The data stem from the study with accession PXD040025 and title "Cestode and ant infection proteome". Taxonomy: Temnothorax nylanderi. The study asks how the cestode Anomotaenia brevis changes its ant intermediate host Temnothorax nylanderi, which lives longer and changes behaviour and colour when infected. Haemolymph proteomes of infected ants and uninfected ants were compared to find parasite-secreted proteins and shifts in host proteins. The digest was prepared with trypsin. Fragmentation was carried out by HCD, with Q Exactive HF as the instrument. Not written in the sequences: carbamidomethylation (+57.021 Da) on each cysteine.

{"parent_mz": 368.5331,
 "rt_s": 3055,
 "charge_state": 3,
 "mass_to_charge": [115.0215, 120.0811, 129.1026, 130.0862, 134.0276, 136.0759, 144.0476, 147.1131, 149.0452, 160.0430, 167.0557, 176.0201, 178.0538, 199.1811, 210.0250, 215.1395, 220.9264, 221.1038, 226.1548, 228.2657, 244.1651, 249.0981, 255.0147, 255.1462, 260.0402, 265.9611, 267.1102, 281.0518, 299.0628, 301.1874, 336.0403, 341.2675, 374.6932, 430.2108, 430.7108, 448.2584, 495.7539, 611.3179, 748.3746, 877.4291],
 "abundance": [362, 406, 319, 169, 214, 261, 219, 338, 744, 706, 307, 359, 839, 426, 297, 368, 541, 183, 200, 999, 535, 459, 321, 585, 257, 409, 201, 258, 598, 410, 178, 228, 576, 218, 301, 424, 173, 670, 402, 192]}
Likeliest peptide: LIEHYFGPK
Conf.: 90%
PTMs: none | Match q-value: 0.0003
Interpreted peaks: [(120.0811, "imm. F"), (129.1026, "y1-18"), (130.0862, "y1-17"), (136.0759, "imm. Y"), (147.1131, "y1"), (199.1811, "a2"), (226.1548, "y2-18"), (244.1651, "y2"), (301.1874, "y3"), (374.6932, "y6^2"), (430.2108, "y7-18^2"), (430.7108, "b7^2"), (448.2584, "y4"), (495.7539, "y8^2"), (611.3179, "y5"), (748.3746, "y6"), (877.4291, "y7")]